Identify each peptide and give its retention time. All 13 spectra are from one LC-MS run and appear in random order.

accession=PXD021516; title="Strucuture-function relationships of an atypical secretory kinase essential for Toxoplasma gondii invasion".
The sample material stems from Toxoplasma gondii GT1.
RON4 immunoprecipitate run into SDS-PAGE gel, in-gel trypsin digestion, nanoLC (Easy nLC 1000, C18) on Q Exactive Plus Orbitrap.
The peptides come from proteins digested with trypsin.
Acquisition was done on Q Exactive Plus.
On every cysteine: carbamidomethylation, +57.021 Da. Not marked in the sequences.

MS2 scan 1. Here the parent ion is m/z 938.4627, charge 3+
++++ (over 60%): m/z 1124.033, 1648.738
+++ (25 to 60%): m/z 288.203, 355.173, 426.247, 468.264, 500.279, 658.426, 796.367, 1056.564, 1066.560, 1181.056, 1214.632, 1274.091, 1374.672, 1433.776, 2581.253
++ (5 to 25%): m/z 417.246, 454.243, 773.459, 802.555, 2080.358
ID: VPAWLNGGVTAVGGCCGTGPEDLKEIR (prob. 99%)
Annotated peaks: y2 (288.203) | y3 (417.246) | a4 (426.247) | b4 (454.243) | int PAWL (468.264) | y8 2+ (500.279) | y5 (658.426) | y6 (773.459) | y14 2+ (796.367) | y9 (1056.564) | b11 (1066.560) | y22 2+ (1124.033) | y11 (1214.632) | y12 (1374.672) | y15 (1648.738)
Recorded at 46.9 min

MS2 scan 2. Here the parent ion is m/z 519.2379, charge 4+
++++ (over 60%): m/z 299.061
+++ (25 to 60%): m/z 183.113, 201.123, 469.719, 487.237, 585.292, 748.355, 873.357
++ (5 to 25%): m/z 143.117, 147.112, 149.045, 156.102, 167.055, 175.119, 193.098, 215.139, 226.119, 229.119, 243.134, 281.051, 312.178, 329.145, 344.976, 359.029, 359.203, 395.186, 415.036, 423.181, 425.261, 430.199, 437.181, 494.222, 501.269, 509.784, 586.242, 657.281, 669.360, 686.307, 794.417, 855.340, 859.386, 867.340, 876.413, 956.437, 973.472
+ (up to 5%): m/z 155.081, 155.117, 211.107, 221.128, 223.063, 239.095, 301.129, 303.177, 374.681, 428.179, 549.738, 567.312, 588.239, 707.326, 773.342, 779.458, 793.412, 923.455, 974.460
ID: EVPGMHYATDPQYCLHR (prob. 99%)
Annotated peaks: y1 (175.119) | a2 (201.123) | b2-H2O (211.107) | b2 (229.119) | y2 (312.178) | y5 2+ (374.681) | int PGMH (423.181) | y3 (425.261) | y6-NH3 2+ (430.199) | y7 2+ (487.237) | y4 (585.292) | int PGMHY (586.242) | int PGMHYA (657.281) | y5 (748.355) | y6-NH3 (859.386) | y6 (876.413) | y7-NH3 (956.437) | y7 (973.472)
Recorded at 35.4 min

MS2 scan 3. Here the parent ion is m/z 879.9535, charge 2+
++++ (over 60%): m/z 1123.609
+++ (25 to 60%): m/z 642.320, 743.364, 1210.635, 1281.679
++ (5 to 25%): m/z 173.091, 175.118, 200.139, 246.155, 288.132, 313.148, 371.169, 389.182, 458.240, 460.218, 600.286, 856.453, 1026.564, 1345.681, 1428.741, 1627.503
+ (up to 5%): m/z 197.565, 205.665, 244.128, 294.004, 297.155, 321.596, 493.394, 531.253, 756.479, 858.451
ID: TAASFASPGLLTPSPDAR (prob. 99%)
Annotated peaks: b2 (173.091) | y1 (175.118) | b3 (244.128) | y2 (246.155) | b4-H2O (313.148) | y4 (458.240) | b5-H2O (460.218) | b6-H2O (531.253) | y6 (642.320) | y7 (743.364) | y8 (856.453) | y10 (1026.564) | y11 (1123.609) | y12 (1210.635) | y13 (1281.679) | y14 (1428.741)
Recorded at 42.0 min

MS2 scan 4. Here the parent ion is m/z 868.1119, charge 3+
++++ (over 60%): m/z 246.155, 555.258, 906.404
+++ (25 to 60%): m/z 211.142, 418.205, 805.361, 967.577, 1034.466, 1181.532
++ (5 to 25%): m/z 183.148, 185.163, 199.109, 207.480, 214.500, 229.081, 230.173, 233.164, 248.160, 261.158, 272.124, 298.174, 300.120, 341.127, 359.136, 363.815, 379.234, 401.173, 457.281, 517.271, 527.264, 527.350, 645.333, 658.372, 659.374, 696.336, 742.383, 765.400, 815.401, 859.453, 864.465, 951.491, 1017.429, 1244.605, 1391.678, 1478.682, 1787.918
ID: FLPTCPVPLVSPLFQTCQVGDAR (prob. 99%)
Annotated peaks: int LP-CO (183.148) | int LP (211.142) | a2 (233.164) | y2 (246.155) | b2 (261.158) | int VGD (272.124) | int SPL (298.174) | int PTC-H2O (341.127) | int PTC (359.136) | y4-NH3 (401.173) | y4 (418.205) | y5 (517.271) | int PTCPV (555.258) | y6 (645.333) | y12 2+ (696.336) | y7 (805.361) | b7 (815.401) | y8 (906.404) | y9-NH3 (1017.429) | y9 (1034.466) | y10 (1181.532) | y12 (1391.678) | y13 (1478.682) | y16 (1787.918)
Recorded at 57.2 min

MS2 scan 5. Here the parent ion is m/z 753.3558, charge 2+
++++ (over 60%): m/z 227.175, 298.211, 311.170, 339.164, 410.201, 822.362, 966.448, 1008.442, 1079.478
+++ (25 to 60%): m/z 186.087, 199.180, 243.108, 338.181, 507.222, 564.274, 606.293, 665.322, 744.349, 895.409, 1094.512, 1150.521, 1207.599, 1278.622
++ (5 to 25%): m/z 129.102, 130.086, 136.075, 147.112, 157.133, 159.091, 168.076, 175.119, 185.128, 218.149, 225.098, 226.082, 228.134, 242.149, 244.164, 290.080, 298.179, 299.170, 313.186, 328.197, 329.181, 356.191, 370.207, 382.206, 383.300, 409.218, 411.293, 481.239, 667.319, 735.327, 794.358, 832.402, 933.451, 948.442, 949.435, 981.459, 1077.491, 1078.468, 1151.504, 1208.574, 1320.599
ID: QGGLAAWSEVCEAK (prob. 99%)
Annotated peaks: y1-H2O (129.102) | y1-NH3 (130.086) | y1 (147.112) | int LA-CO (157.133) | immonium W (159.091) | b2-H2O (168.076) | int LA (185.128) | b2 (186.087) | y2 (218.149) | b3-H2O (225.098) | b3-NH3 (226.082) | int GGL (228.134) | int GLA (242.149) | b3 (243.108) | int CE (290.080) | int GGLA (299.170) | int GLAA (313.186) | a4 (328.197) | y3-H2O (329.181) | b4-H2O (338.181) | b4-NH3 (339.164) | b4 (356.191) | b5-H2O (409.218) | b5-NH3 (410.201) | b6-NH3 (481.239) | y4 (507.222) | y5 (606.293) | b7-NH3 (667.319) | y6 (735.327) | precursor-H2O 2+ (744.349) | y7 (822.362) | y8 (1008.442) | y9 (1079.478) | y10 (1150.521)
Probable co-eluting peptide: LLALQATETPEYR (2+, m/z 752.90): y1 (175.119) | b2 (227.175) | b3 (298.211) | b4 (411.293) | y4 (564.274) | y5 (665.322) | y7 (895.409) | y8 (966.448) | y9 (1094.512) | y10 (1207.599) | y11 (1278.622)
Recorded at 39.6 min

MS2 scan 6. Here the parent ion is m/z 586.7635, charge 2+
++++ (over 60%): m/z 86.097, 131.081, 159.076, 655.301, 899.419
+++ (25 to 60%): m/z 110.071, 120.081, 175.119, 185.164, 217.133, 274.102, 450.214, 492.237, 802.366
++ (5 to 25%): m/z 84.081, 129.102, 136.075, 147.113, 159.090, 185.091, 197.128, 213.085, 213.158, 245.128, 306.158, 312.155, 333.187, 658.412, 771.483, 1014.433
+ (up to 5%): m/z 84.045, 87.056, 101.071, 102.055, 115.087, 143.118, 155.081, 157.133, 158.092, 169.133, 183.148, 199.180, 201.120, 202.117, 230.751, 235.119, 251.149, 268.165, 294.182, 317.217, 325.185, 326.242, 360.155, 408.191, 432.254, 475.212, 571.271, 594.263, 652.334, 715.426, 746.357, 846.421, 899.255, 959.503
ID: SADPFYWMR (prob. 99%)
Annotated peaks: immonium F (120.081) | a2 (131.081) | immonium Y (136.075) | y1-NH3 (158.092) | b2 (159.076) | immonium W (159.090) | y1 (175.119) | int DP-CO (185.091) | int DP (213.085) | int PF-CO (217.133) | int PF (245.128) | b3 (274.102) | y2 (306.158) | int DPF (360.155) | int PFY (408.191) | y6 2+ (450.214) | y3-NH3 (475.212) | y3 (492.237) | y4 (655.301) | y5 (802.366) | y6 (899.419)
Recorded at 49.5 min

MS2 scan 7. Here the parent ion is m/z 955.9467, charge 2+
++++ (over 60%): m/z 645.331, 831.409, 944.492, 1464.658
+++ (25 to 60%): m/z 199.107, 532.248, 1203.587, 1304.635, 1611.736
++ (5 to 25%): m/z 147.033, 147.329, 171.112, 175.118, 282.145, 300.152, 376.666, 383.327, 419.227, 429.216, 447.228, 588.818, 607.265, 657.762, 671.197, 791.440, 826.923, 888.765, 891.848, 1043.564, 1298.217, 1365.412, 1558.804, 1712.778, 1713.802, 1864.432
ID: TPTFCTCVLWINNER (prob. 99%)
Annotated peaks: a2 (171.112) | y1 (175.118) | b2 (199.107) | b3-H2O (282.145) | b3 (300.152) | a4 (419.227) | b4-H2O (429.216) | b4 (447.228) | y4 (532.248) | y5 (645.331) | y6 (831.409) | y7 (944.492) | y8 (1043.564) | y9 (1203.587) | y10 (1304.635) | y11 (1464.658) | y12 (1611.736) | y13 (1712.778)
Recorded at 49.3 min

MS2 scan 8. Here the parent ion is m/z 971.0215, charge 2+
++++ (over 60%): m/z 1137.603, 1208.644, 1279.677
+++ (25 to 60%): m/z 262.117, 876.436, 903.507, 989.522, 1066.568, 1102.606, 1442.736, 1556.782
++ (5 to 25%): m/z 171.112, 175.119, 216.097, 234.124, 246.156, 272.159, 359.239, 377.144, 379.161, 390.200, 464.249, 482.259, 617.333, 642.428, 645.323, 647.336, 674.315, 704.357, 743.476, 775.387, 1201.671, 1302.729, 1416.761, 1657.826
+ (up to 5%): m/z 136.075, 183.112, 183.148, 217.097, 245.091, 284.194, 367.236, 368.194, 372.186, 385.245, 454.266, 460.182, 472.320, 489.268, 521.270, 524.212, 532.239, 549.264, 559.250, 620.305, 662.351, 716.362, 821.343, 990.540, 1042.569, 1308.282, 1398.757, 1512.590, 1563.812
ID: IGLTNYAAAYCTGLLLAR (prob. 99%)
Annotated peaks: immonium Y (136.075) | b2 (171.112) | y1 (175.119) | int TN (216.097) | y2 (246.156) | int GLT (272.159) | b3 (284.194) | y3 (359.239) | b4-H2O (367.236) | int TNY (379.161) | b4 (385.245) | y4 (472.320) | b5-NH3 (482.259) | y6 (642.428) | b6-NH3 (645.323) | b6 (662.351) | b7-NH3 (716.362) | y7 (743.476) | y8 (903.507) | y9 (1066.568) | y10 (1137.603) | y11 (1208.644) | y12 (1279.677) | y13 (1442.736) | y14 (1556.782) | y15 (1657.826)
Recorded at 53.9 min

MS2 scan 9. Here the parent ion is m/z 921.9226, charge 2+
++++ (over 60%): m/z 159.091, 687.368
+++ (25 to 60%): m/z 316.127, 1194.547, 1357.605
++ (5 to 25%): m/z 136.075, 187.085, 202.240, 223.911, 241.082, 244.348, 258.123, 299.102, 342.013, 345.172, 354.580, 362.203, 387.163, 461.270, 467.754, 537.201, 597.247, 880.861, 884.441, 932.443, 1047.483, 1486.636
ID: VAWEYFDMNPEVQSK (prob. 99%)
Annotated peaks: immonium Y (136.075) | immonium W (159.091) | int AW (258.123) | int WE (316.127) | y3-NH3 (345.172) | y3 (362.203) | int AWE (387.163) | y4 (461.270) | y6 (687.368) | y8 (932.443) | y9 (1047.483) | y10 (1194.547) | y11 (1357.605) | y12 (1486.636)
Recorded at 49.0 min

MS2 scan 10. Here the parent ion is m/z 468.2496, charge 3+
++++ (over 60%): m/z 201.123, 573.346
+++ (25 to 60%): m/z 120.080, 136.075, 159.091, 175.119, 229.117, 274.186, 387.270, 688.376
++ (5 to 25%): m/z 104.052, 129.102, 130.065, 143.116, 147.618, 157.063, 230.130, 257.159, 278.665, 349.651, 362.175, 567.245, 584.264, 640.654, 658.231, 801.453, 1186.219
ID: DLGNTTLDWIVR (prob. 99%)
Annotated peaks: immonium W (159.091) | y1 (175.119) | a2 (201.123) | b2 (229.117) | y2-NH3 (257.159) | y2 (274.186) | y4-NH3 2+ (278.665) | y3 (387.270) | y4 (573.346) | b6-H2O (584.264) | y5 (688.376) | y6 (801.453)
Recorded at 53.4 min

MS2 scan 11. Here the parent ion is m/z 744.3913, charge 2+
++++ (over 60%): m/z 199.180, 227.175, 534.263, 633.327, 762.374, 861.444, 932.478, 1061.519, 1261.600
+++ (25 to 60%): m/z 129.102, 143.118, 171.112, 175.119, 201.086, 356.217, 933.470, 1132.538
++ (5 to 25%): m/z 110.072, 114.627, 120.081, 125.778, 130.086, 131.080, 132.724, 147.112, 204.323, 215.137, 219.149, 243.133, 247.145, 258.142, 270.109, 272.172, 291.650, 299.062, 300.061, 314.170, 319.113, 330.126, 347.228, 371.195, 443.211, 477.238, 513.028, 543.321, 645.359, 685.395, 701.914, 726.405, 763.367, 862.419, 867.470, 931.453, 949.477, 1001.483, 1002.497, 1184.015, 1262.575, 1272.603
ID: LLEAEAVEVGSTNR (prob. 99%)
Annotated peaks: int AV-CO (143.118) | int AV (171.112) | y1 (175.119) | a2 (199.180) | int EA (201.086) | int LE-CO (215.137) | b2 (227.175) | int LE (243.133) | int LEA (314.170) | b3 (356.217) | int AEAV (371.195) | int LEAE (443.211) | y4 (477.238) | y5 (534.263) | y6 (633.327) | b7 (726.405) | y7 (762.374) | y8 (861.444) | y9 (932.478) | y10 (1061.519) | y12 (1261.600)
Recorded at 35.2 min

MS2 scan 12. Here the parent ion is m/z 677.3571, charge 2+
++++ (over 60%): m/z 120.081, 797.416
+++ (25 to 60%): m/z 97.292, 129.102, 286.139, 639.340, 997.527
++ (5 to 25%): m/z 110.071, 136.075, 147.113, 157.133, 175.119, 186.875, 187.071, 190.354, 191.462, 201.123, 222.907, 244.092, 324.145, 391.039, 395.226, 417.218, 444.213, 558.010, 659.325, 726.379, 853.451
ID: LGDASIASPFTFK (prob. 99%)
Annotated peaks: immonium F (120.081) | y1-H2O (129.102) | y1 (147.113) | int DA (187.071) | int SI (201.123) | int GDA (244.092) | b3 (286.139) | y3 (395.226) | b5 (444.213) | y5 (639.340) | y6 (726.379) | y7 (797.416) | y9 (997.527)
Recorded at 47.0 min

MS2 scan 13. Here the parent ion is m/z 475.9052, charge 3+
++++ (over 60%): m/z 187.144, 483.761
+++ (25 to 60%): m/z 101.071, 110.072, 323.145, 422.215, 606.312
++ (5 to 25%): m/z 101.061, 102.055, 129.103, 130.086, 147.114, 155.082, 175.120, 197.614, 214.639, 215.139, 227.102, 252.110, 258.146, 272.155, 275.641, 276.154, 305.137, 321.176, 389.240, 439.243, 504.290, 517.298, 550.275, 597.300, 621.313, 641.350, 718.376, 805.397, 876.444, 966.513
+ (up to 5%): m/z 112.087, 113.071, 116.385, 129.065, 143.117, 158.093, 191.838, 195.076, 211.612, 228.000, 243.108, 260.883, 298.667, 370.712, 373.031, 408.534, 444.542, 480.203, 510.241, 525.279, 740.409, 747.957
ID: HNAVQASSNGALEK (prob. 90%)
Annotated peaks: immonium Q (101.071) | immonium E (102.055) | immonium H (110.072) | y1-H2O (129.103) | y1-NH3 (130.086) | y1 (147.114) | b4 2+ (211.612) | int NGA (243.108) | b2 (252.110) | y2-H2O (258.146) | b5 2+ (275.641) | y2 (276.154) | b3-H2O (305.137) | b3 (323.145) | y3 (389.240) | b4 (422.215) | b11-H2O 2+ (510.241) | y5 (517.298) | b5 (550.275) | b6 (621.313) | y7 (718.376) | y9 (876.444)
Recorded at 17.8 min